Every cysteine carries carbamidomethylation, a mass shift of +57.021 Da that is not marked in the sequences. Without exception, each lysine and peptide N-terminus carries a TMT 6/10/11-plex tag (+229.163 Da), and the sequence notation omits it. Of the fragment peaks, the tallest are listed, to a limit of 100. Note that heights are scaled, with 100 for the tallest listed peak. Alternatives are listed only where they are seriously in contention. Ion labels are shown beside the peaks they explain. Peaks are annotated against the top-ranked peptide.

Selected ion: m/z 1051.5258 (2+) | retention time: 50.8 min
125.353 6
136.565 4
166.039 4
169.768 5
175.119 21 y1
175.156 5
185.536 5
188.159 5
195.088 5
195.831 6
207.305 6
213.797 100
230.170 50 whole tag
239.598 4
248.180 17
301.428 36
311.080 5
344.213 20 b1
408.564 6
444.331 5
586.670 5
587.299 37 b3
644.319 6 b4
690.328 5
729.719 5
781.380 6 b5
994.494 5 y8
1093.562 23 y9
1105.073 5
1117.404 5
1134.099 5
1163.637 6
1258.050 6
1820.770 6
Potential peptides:
* NQDGHIDVSEIQQSFR, probability 0.90
Molecular formula: C86[13C]4H141N26[15N]O31
Calculated monoisotopic mass: 2101.0391 Da
Mass error: -1.0 ppm
Share of listed intensity explained: 38%
Backbone bonds with an ion: 7 of 15
Organism: Mus musculus
Measured neutral mass: 2101.037 Da
Residues whose order the peaks leave open: Q2-D3, I6-D7, S9-F15

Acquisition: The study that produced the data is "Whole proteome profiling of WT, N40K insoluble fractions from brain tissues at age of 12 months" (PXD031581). Origin (species): Mus musculus. Conditions of this sample: run type: fraction series; material: hippocampus; time: 12 months of age; extract: RIPA-insoluble fraction (8 M urea, 2% SDS); tmt mix: wild type and N40K transgenic; fraction: 32. Cleaved with trypsin. Acquisition details: instrument Q Exactive HF, fragmentation HCD.